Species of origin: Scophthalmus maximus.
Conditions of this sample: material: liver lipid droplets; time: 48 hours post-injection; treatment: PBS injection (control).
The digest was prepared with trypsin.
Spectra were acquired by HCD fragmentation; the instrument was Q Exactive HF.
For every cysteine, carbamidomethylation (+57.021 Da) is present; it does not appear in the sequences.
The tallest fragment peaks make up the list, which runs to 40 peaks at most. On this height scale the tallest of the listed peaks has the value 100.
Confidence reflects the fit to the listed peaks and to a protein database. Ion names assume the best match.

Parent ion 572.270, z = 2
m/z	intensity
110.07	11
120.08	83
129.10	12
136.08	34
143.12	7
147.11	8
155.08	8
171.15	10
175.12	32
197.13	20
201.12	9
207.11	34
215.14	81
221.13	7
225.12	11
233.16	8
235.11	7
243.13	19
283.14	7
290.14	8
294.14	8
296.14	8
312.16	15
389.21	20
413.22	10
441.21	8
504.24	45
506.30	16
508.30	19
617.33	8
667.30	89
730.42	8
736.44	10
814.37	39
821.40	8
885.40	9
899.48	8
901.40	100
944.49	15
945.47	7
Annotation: 175.12 = y1, 290.14 = y2, 389.21 = y3, 504.24 = y4, 667.30 = y5, 814.37 = y6, 901.40 = y7, 243.13 = b2, 225.12 = b2-18, 312.16 = b3-18, 215.14 = a2, 201.12 = internal LS, 207.11 = internal SF-28, 235.11 = internal SF, 120.08 = Imm-F, 136.08 = Imm-Y
ID: ELSFYDVDR
How sure: very high
PTMs: none | Elemental formula: C51H74N12O18 | Backbone bonds with an ion: 7 of 8 | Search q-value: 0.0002 | Neutral mass: 1142.525 Da